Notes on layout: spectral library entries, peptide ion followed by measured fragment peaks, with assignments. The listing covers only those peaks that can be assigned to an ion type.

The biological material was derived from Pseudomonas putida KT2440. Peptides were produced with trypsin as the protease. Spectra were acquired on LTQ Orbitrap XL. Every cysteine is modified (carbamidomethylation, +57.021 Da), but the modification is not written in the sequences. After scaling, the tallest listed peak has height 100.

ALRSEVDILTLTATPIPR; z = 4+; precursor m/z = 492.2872
175.118 17 y1+
187.143 19 internal LT-CO
215.139 6 internal LT
241.656 12 y4++
255.145 7 y2-NH3+
272.171 37 y2+
385.252 10 y3+
482.308 100 y4+
557.298 17 b5+
583.355 7 y5+
654.394 3 y6+
737.434 3 y7-H2O+
755.451 6 y7+
771.396 56 b7+
884.485 22 b8+
997.577 6 b9+
Match confidence: 99%

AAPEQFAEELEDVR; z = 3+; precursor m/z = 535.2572
115.086 11 a2+
120.081 62 imm F
143.081 5 b2+
175.118 46 y1+
227.102 13 internal PE
274.187 100 y2+
355.159 38 internal PEQ
389.214 22 y3+
502.230 10 internal PEQF
518.253 55 y4+
631.341 53 y5+
760.390 20 y6+
889.428 13 y7+
Match confidence: 99%